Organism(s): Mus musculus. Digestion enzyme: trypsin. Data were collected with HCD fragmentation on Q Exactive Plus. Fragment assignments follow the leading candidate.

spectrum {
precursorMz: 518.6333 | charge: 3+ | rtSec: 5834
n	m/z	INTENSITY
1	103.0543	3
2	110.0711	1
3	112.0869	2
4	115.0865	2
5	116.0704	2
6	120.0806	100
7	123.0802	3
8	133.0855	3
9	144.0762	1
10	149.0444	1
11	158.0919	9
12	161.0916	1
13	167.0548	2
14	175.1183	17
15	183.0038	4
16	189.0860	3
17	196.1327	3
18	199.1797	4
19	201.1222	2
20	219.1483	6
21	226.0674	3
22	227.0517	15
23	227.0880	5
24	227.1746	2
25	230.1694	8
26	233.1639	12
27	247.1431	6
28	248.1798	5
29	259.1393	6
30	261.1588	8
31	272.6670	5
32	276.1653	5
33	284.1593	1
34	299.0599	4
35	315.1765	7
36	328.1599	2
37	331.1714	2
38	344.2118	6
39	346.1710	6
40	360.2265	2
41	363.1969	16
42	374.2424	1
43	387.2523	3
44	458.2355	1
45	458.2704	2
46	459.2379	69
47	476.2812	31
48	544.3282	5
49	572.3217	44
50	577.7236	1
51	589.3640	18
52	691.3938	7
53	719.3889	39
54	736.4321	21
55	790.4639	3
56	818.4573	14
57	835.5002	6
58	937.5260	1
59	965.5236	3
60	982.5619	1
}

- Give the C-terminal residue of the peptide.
  Arginine [R].

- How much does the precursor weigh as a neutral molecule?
  1552.878 Da; that is (m/z − 1.00728) times 3.

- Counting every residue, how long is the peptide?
  Length: 11 residues.

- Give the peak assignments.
  175.1183 [y1] | 276.1653 [y2] | 363.1969 [y3] | 476.2812 [y4] | 589.3640 [y5] | 736.4321 [y6] | 835.5002 [y7] | 982.5619 [y8] | 344.2118 [b1] | 459.2379 [b2] | 572.3217 [b3] | 719.3889 [b4] | 818.4573 [b5] | 965.5236 [b6] | 158.0919 [y1-NH3] | 259.1393 [y2-NH3] | 346.1710 [y3-NH3] | 458.2704 [y4-H2O] | 544.3282 [a3] | 691.3938 [a4] | 790.4639 [a5] | 937.5260 [a6] | 161.0916 [int ST-CO] | 189.0860 [int ST] | 199.1797 [int LL-CO] | 201.1222 [int LS] | 219.1483 [int FV-CO] | 227.1746 [int LL] | 233.1639 [int IF-CO] | 247.1431 [int FV] | 261.1588 [int IF] | 360.2265 [int IFV] | 374.2424 [int FLL] | 112.0869 [imm. R-NH3] | 120.0806 [imm. F] | 230.1694 [cleaved tag]

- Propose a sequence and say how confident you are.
  [TMT6plex]-NDIFVFLLSTR
Match confidence: high, 99%

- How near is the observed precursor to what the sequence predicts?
  The m/z calculates to 518.6345, so the error is -2.3 ppm.

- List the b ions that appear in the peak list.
  b1, b2, b3, b4, b5 and b6.

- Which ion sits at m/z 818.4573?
  That peak, m/z 818.4573, is b5: the first 5 residues (NDIFV), charge 1+.